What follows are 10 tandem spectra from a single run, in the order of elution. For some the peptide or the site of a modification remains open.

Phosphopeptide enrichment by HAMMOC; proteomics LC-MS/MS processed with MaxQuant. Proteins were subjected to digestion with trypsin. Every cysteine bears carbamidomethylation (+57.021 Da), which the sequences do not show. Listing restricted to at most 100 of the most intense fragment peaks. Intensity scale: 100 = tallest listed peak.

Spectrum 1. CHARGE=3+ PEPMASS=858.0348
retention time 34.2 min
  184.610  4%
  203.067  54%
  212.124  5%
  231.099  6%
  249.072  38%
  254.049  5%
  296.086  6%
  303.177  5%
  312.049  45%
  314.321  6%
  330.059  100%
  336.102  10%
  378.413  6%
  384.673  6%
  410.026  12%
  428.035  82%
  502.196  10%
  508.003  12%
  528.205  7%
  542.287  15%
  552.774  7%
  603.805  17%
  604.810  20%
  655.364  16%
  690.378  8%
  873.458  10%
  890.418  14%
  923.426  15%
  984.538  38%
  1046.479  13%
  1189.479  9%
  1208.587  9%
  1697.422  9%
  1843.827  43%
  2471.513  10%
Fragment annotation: 249.072: y2+ +DD, 336.102: y3+ +S, 542.287: b4+, 655.364: b5+ +L, 984.538: b9+, 1843.827: b17+, 502.196: PQM[Oxidation]E internal
First choice: RFHTLSGGKPQM[Oxidation]EGADDYTESDD
Match probability: 0.90

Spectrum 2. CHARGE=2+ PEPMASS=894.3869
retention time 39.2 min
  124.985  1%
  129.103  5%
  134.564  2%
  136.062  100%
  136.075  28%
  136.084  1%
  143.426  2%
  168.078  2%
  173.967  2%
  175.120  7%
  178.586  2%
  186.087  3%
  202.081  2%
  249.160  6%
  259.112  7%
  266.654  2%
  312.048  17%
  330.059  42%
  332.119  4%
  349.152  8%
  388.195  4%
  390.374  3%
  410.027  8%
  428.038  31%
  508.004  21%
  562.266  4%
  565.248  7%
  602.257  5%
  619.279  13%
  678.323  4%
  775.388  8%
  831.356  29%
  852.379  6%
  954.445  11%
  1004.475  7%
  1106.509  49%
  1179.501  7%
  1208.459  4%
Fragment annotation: 175.120: y1+ +R, 619.279: y5+, 831.356: y7+ +PD, 1179.501: y10+ +GQY, 602.257: y5-NH3+, 249.160: a2+, 349.152: GQY internal, 136.075: imm. Y
First choice: YLNSMGQYPDNTNDR
Match probability: 0.90

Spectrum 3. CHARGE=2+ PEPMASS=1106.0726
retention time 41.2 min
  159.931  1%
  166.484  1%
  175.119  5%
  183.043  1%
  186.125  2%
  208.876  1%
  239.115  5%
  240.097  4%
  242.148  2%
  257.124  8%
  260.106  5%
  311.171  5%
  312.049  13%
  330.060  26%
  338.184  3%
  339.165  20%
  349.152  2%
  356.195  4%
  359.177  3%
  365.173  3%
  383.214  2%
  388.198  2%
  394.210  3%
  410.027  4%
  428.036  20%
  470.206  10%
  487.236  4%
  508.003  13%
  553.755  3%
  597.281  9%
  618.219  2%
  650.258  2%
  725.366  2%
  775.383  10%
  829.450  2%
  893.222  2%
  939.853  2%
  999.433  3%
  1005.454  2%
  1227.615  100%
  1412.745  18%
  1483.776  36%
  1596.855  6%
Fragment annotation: 175.119: y1+ +R, 383.214: y3+ +HA, 1227.615: y11+, 1412.745: y13+ +GK, 1483.776: y14+ +A, 1596.855: y15+ +I, 257.124: b2+ +QQ, 356.195: b3+ +V, 487.236: b4+ +M, 239.115: b2-H2O+, 240.097: b2-NH3+, 338.184: b3-H2O+, 339.165: b3-NH3+, 470.206: b4-NH3+, 597.281: b5-H2O+, 186.125: GK internal, 260.106: MQ internal, 359.177: QVM internal
First choice: QQVMQIAGKPSTEVTMVHAR
Match probability: 0.80
Alternative assignments: QQVMQIAGKPSSEVTMIHAR (0.10)

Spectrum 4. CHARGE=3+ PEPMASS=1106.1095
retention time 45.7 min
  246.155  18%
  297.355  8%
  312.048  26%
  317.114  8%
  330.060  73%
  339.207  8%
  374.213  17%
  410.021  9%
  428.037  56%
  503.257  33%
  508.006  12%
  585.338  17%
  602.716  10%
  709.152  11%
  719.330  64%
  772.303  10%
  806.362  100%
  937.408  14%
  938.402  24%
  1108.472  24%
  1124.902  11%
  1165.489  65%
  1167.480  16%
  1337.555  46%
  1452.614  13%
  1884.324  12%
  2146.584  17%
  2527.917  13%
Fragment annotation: 246.155: y2+ +AR, 374.213: y3+ +Q, 503.257: y4+ +E, 719.330: y6+ +SE, 806.362: y7+ +S, 937.408: y8+ +M, 1108.472: y10+ +GN
First choice: NASNDGSEGGMLNGAGTGM[Oxidation]DANGNGNMSSEEQAR
Match probability: 0.30
Alternative assignments: NASNDGSEGGM[Oxidation]LNGAGTGMDANGNGNMSSEEQAR (0.30)

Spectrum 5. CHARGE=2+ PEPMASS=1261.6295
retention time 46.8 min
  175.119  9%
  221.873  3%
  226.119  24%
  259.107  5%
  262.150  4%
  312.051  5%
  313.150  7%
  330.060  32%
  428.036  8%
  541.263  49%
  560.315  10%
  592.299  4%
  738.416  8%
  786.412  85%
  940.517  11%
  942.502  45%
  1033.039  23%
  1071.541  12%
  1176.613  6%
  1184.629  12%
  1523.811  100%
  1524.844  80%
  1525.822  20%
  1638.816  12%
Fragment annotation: 175.119: y1+ +R, 262.150: y2+ +S, 560.315: y5+ +ANI, 786.412: y7+ +PE, 942.502: y9+ +GV, 1071.541: y10+ +E, 1184.629: y11+ +I, 1523.811: y14+ +PNK, 259.107: b3+ +NSG, 226.119: PQ internal, 313.150: PQS internal, 541.263: PQSLD internal
First choice: NSGAEPQSLDPNKIEGVPEANISR
Match probability: 0.90

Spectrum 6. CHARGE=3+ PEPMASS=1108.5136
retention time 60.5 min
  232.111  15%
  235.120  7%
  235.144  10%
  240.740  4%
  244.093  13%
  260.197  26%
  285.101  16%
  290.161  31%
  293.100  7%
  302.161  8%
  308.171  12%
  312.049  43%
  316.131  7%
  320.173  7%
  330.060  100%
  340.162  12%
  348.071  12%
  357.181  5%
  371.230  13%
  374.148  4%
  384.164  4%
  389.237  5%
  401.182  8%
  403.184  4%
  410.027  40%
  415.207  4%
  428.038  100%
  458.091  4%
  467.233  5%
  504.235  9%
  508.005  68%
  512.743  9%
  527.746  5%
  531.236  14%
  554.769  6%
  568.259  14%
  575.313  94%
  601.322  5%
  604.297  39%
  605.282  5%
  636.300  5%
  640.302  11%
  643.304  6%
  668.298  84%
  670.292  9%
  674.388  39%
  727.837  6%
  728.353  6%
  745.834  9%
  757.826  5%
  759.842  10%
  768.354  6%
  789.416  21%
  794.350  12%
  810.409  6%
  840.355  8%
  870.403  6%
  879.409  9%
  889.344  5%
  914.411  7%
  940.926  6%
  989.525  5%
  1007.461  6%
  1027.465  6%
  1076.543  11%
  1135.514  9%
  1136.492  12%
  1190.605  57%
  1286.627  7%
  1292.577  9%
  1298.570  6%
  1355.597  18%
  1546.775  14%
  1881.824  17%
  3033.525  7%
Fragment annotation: 260.197: y2+ +LK, 389.237: y3+ +E, 575.313: y4+ +W, 674.388: y5+ +V, 789.416: y6+ +D, 989.525: y8+ +SI, 1076.543: y9+ +S, 1190.605: y10+ +N, 1546.775: y13+ +NEL, 285.101: b2+ +HM[Oxidation], 384.164: b3+ +V, 531.236: b4+ +F, 668.298: b5+ +H, 879.409: b7+ +PN, 1007.461: b8+ +Q, 504.235: b8++, 1135.514: b9+ +Q, 568.259: b9++, 1298.570: b10+ +Y, 1355.597: b11+ +G, 759.842: b12++ +Y, 371.230: y3-H2O+, 320.173: b3-CH4SO+, 604.297: b5-CH4SO+, 640.302: a5+, 340.162: PNQ internal, 374.148: CVN internal, 401.182: DVW internal, 403.184: SSID internal
First choice: HM[Oxidation]VFHPNQQYGYCVNELNSSIDVWELK
Match probability: 0.99

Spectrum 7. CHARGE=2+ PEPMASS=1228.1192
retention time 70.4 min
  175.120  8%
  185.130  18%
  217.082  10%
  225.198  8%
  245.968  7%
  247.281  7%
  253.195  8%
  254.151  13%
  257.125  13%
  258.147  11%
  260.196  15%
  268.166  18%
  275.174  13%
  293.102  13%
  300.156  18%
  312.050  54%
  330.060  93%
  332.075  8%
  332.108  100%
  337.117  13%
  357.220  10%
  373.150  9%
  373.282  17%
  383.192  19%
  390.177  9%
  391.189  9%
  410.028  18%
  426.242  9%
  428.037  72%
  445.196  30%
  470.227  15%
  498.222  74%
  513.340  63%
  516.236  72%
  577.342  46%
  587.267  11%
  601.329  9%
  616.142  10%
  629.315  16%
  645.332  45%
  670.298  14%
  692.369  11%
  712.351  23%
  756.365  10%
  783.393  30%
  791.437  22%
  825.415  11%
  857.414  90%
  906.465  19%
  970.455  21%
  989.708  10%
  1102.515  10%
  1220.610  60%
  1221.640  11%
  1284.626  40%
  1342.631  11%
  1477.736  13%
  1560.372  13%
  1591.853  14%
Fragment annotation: 260.196: y2+ +LK, 373.282: y3+ +I, 577.342: y5+ +GM[Oxidation], 692.369: y6+ +D, 970.455: y8+ +DY, 1284.626: y11+ +SQV, 185.130: b2+ +AI, 516.236: b5+ +TDD, 629.315: b6+ +I, 513.340: y5-CH4SO+, 791.437: y7-CH4SO+, 906.465: y8-CH4SO+, 268.166: b3-H2O+, 383.192: b4-H2O+, 498.222: b5-H2O+, 783.393: b8-H2O+, 258.147: SAV internal, 300.156: DIA internal, 332.108: TDD internal, 445.196: ITDD internal
First choice: AITDDIATLSAVSQVDYDGM[Oxidation]ILK
Match probability: 0.90

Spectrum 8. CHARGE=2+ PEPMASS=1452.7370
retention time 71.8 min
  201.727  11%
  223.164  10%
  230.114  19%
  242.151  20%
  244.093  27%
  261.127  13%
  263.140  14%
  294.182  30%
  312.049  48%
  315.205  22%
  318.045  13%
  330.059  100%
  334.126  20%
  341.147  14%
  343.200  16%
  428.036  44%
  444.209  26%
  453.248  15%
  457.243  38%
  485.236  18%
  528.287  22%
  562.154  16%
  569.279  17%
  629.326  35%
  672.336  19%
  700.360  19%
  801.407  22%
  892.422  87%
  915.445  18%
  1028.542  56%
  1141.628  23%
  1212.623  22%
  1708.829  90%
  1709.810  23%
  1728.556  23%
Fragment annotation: 294.182: y2+ +FK, 457.243: y3+ +Y, 528.287: y4+ +A, 629.326: y5+ +T, 700.360: y6+ +A, 801.407: y7+ +T, 915.445: y8+ +N, 1028.542: y9+ +L, 1141.628: y10+ +I, 230.114: b3+ +TAG, 343.200: b4+ +I, 453.248: b5-H2O+, 315.205: a4+, 242.151: AGI internal, 444.209: QDVT internal
First choice: TAGIQDVTYQTDQQTLILNTATAYFK
Match probability: 0.90

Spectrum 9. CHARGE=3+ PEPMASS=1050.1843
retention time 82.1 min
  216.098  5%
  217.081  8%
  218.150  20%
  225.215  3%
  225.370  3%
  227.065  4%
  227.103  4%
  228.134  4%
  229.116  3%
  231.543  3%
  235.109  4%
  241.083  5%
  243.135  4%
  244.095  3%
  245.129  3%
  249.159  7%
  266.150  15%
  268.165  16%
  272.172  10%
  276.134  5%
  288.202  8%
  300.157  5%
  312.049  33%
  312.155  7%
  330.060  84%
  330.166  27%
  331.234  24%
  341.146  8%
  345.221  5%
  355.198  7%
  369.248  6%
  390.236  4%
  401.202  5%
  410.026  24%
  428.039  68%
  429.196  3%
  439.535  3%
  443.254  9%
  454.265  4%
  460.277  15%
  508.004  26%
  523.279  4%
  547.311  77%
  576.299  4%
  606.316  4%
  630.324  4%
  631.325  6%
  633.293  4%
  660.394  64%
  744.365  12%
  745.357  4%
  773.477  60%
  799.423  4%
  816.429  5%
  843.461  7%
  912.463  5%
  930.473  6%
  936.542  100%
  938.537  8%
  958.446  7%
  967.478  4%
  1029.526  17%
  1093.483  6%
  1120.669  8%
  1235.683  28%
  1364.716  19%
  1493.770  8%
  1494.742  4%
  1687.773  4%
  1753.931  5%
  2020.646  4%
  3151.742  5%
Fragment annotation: 218.150: y2+ +AK, 331.234: y3+ +L, 460.277: y4+ +E, 547.311: y5+ +S, 660.394: y6+ +I, 773.477: y7+ +L, 936.542: y8+ +Y, 1120.669: y10+ +AL, 1235.683: y11+ +D, 1364.716: y12+ +E, 1493.770: y13+ +E, 454.265: b5+, 816.429: b8+ +SFQ, 930.473: b9+ +N, 1029.526: b10+ +V, 443.254: y4-NH3+, 266.150: b3-H2O+, 523.279: b6-H2O+, 912.463: b9-H2O+, 216.098: NE-CO internal, 217.081: SE internal, 235.109: SF internal, 243.135: EL internal, 244.095: NE internal, 268.165: PIG internal, 276.134: FQ internal, 300.157: DAL internal, 312.155: ISE-H2O internal, 330.166: ISE internal, 341.146: PNE internal, 355.198: SPIG internal, 390.236: LYL internal, 401.202: SELA internal, 429.196: EDAL internal, 630.324: PIGSFQ internal
First choice: VSPIGSFQNVDNGPNEEEDALYLISELAK
Match probability: 0.99

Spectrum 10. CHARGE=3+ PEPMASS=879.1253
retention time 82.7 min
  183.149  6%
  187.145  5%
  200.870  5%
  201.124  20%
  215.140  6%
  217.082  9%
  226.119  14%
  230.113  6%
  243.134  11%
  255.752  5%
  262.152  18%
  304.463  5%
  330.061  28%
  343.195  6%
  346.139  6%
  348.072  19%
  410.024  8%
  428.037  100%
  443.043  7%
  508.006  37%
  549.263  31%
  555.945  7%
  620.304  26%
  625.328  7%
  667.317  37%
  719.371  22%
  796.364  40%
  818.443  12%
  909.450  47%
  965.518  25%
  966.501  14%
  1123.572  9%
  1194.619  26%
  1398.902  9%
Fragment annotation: 549.263: y5+, 620.304: y6+ +A, 719.371: y7+ +V, 818.443: y8+ +V, 965.518: y9+ +F, 1194.619: y11+ +TQ, 201.124: b2+ +SI, 625.328: b6-H2O+, 230.113: ASA internal
First choice: SIIEEAAAISNQTITQFVVASASER
Match probability: 0.90